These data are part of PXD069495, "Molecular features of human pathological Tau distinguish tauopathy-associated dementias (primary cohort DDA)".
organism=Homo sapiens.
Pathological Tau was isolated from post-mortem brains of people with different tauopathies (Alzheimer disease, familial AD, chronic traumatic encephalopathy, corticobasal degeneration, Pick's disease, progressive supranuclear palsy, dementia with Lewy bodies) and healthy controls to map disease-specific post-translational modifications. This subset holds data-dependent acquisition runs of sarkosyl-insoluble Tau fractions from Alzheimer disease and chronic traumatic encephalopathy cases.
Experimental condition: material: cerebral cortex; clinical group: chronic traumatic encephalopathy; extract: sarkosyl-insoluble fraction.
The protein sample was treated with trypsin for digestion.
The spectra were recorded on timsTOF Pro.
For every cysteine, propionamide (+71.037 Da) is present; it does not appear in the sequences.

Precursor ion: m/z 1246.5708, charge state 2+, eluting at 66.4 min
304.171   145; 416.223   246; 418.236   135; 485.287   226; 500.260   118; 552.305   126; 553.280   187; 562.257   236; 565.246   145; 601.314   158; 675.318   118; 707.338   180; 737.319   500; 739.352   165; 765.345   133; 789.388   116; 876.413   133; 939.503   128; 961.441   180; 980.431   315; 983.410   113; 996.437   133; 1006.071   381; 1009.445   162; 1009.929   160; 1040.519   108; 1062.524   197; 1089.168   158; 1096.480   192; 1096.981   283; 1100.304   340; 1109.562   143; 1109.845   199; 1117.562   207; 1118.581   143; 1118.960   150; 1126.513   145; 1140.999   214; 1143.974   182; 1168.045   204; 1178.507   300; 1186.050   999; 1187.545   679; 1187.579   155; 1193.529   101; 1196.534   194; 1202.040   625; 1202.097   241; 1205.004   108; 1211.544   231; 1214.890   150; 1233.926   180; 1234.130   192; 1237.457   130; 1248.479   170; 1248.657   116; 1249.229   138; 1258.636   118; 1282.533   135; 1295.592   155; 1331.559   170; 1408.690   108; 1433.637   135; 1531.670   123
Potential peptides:
1) LVSSP[Oxidation]CCIVTSTYGWTANM[Oxidation]ER: 0.35
Measured neutral mass: 2491.127 Da
Fragment matches:
500.260 b5
737.319 y6
961.441 b8
980.431 y8
1096.981 y18^2+
1331.559 y11
1531.670 y13